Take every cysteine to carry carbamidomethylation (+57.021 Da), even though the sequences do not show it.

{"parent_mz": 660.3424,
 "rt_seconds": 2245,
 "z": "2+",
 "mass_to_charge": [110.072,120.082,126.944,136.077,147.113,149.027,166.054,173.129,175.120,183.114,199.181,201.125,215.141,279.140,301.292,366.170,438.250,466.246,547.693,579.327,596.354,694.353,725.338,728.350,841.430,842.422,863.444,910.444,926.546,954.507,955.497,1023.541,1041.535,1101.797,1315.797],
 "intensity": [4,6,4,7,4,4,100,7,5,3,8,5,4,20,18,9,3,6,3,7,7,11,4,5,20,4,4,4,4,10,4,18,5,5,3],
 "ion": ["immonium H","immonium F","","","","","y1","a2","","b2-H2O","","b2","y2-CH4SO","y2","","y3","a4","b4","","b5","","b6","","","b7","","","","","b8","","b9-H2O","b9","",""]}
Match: ISQHLDFISIM[Oxidation]
Probability correct: 99%
PTMs: oxidation on M11; Precursor error: +8.4 ppm; Intensity explained: 72%; Backbone bonds with an ion: 8 of 10; Neutral mass: 1318.670 Da; Termini: one end was not made by the enzyme

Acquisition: Source organism: Homo sapiens. Recorded for this sample: material: explant culture medium; clinical group: normal (Collins grade 0-1); treatment: mechanical injury + TNF-alpha/IL-6/sIL-6R; dose: 60% strain impact; 25 ng/mL TNF-alpha + 50 ng/mL IL-6 + 250 ng/mL sIL-6R; time: pooled medium days 3-21; medium: low-glucose phenol red-free DMEM. Enzymatic digestion was performed using trypsin. The instrument in this experiment was Q Exactive HF-X; ions were fragmented by HCD.